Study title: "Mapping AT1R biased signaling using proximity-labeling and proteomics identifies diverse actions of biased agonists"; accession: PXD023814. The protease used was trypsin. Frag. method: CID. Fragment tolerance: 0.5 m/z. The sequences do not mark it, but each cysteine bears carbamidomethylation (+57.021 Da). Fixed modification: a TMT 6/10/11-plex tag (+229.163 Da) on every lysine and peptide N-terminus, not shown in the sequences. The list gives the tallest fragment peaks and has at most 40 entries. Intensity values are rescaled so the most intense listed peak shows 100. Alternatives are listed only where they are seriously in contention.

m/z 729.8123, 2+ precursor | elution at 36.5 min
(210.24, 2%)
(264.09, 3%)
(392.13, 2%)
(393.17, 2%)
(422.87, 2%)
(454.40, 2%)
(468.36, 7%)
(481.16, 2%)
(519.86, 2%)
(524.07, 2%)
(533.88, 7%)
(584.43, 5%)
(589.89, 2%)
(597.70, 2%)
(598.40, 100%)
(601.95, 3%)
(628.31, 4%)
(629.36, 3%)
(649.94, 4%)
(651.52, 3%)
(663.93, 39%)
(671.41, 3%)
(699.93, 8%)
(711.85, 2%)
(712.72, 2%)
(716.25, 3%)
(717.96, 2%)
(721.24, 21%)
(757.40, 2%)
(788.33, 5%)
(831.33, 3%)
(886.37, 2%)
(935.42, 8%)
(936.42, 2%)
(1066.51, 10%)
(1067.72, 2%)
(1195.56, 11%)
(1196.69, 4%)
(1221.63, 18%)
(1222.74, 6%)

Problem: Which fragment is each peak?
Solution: 264.09 is y2 +MN; 393.17 is y3 +E; 524.07 is y4 +M; 831.33 is y6 +CF; 628.31 is b3 +HNF; 788.33 is b4 +C; 935.42 is b5 +F; 468.36 is b5++; 1066.51 is b6 +M; 1195.56 is b7 +E; 598.40 is b7++; 663.93 is b8++ +M; 936.42 is b5 13C; 1196.69 is b7 13C

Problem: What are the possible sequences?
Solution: HNFCFMEMN
Posterior probability: 99%

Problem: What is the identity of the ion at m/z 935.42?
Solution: The ion at m/z 935.42 is b5, corresponding to the first 5 residues (HNFCF), charge 1+.

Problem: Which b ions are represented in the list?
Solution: b3, b4, b5, b6, b7 and b8.

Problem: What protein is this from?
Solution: Methylcrotonoyl-CoA carboxylase subunit alpha, mitochondrial (MCCC1, Q96RQ3), residues 329 to 337.